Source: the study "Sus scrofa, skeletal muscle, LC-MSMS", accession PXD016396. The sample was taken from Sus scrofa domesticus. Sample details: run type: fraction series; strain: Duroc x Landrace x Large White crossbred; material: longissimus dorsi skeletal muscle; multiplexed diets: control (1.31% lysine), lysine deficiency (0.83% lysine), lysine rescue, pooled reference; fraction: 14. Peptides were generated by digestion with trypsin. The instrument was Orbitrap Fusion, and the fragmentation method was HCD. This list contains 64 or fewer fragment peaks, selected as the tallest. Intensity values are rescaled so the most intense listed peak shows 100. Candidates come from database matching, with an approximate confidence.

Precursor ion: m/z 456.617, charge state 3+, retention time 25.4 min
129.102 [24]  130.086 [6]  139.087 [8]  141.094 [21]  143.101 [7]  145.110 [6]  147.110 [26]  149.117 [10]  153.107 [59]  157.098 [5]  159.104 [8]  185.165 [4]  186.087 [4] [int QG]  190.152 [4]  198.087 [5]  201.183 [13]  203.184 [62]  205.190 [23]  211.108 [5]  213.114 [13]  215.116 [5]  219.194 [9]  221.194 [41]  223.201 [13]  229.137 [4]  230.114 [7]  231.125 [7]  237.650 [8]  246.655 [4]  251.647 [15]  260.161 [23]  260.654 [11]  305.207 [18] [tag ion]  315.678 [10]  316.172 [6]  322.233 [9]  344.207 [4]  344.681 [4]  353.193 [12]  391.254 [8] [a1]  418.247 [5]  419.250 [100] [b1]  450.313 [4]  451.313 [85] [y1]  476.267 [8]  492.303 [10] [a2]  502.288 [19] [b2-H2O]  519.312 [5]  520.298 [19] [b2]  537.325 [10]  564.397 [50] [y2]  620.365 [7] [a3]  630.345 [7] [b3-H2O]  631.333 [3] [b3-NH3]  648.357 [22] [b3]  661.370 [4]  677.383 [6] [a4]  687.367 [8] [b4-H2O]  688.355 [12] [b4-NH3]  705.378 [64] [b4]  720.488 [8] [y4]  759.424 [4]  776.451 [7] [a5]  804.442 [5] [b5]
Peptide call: [+304.2054]-NTQGVLK[+304.2054]
Match probability: 99%
Modified residues: an iTRAQ 8-plex tag on the N-terminus and an iTRAQ 8-plex tag on K7
Molecular formula: C46[13C]14H106N16[15N]2O17
Theoretical neutral mass: 1366.8394 Da
Share of listed intensity explained: 46%
Observed mass: 1366.829 Da
Order not shown by the fragments: none